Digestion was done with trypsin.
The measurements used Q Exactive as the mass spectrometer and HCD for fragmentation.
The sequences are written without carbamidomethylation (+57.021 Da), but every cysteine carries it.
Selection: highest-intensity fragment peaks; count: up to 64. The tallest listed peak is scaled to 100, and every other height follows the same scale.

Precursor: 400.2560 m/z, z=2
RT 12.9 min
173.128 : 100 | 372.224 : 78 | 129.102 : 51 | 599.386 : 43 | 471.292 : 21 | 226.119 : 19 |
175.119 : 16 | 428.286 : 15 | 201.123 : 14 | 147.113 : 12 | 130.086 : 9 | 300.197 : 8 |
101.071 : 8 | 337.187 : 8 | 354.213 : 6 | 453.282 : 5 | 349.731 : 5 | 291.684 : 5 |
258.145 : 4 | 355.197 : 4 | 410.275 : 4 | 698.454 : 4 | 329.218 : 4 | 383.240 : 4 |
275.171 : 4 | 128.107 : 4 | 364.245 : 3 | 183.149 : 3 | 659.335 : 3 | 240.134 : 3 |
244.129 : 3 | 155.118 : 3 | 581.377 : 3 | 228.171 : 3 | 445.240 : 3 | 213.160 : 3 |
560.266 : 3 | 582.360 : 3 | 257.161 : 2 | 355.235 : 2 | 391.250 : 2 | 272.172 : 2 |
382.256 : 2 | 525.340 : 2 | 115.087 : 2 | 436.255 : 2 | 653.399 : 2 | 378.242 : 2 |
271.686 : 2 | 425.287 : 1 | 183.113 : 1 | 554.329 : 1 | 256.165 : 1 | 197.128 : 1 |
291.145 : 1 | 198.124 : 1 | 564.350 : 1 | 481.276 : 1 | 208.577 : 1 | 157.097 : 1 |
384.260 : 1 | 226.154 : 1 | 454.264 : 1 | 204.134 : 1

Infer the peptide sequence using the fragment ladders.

The precursor, m/z 400.2560 with charge state 2+, has neutral mass 798.497 Da.

y ladder, starting at 19.018 for water plus a proton, read from the C-terminus:
y1 147.113: +128.095 = K
y2 275.171: +128.058 = Q
y3 372.224: +97.053 = P
y4 471.292: +99.068 = V
y5 599.386: +128.094 = K
y6 698.454: +99.068 = V
Last y ion to MH+: 101.05 = T

b ions in order from the N-terminus, measured from a proton (1.007):
b2 201.123: +200.116 = a gap (could be L/I + S, or T + V, in either order)
b3 329.218: +128.095 = K
b4 428.286: +99.068 = V
b5 525.340: +97.054 = P
b6 653.399: +128.059 = Q
From the end of the b ladder to the whole peptide (MH+, less water): 128.10 = K

TVKVPQK, calculated mass 798.496 Da, is the peptide that was matched.

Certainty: high
Matched peaks: y1 = 147.113, y2 = 275.171, y3 = 372.224, y4 = 471.292, y5 = 599.386, y5²⁺ = 300.197, y6 = 698.454, y6²⁺ = 349.731, b2 = 201.123, b3 = 329.218, b4 = 428.286, b5 = 525.340, b6 = 653.399, y1-H2O = 129.102, y1-NH3 = 130.086, y2-H2O = 257.161, y2-NH3 = 258.145, y3-H2O = 354.213, y3-NH3 = 355.197, y4-H2O = 453.282, y4-NH3 = 454.264, y5-NH3 = 582.360, y5-NH3²⁺ = 291.684, b2-H2O = 183.113, b4-H2O = 410.275, a2 = 173.128, parent-H2O²⁺ = 391.250, int VP = 197.128, int PQ-CO = 198.124, int PQ = 226.119, int VK = 228.171, imm(Q) = 101.071